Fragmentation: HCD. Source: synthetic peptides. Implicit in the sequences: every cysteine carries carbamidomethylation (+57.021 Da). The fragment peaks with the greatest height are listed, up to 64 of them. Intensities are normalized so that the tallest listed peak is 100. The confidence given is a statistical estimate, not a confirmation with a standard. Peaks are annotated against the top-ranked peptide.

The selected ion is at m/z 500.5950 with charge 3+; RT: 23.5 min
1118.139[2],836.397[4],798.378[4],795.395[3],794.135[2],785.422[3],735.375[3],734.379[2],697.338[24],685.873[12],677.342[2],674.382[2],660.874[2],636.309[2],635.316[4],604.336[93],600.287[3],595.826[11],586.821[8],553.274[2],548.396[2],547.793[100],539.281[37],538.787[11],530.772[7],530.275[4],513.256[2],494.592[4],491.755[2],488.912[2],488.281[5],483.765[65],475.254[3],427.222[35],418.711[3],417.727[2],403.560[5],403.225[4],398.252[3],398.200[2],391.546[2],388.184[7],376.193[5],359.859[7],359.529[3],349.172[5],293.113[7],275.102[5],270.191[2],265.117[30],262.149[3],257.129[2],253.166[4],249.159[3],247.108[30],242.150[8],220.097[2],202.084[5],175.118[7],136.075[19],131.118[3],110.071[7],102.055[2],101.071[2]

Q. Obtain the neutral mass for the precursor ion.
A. Take the m/z, subtract 1.00728, multiply what remains by 3, and you get 1498.763 Da.

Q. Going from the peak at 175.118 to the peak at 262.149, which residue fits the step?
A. The gap amounts to 87.031; the matching residue is serine (S) at residue mass 87.032.

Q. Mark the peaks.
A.
y1 +R	175.118
y2 +S	262.149
y3 +N	376.193
y4 +H	513.256
y4++	257.129
y5 +S	600.287
y6 +P	697.338
y6++	349.172
y7++ +R	427.222
y8++ +I	483.765
y9++ +Q	547.793
y10++ +L	604.336
y10+++	403.225
y11++ +Y	685.873
b2 +EY	293.113
y7-NH3++	418.711
y8-NH3++	475.254
y9-H2O++	538.787
y9-NH3++	539.281
y10-NH3++	595.826
b2-H2O	275.102
b3-H2O	388.184
b6-H2O	785.422
a1	102.055
a2	265.117
prec-H2O+++	494.592
NS internal	202.084
LQ internal	242.150
IR internal	270.191
QIR internal	398.252
Imm-Q	101.071
Imm-H	110.071
Imm-Y	136.075
y10+++ isotope	403.560

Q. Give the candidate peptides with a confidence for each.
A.
1. EYLQIRPSHNSR	confident, 99%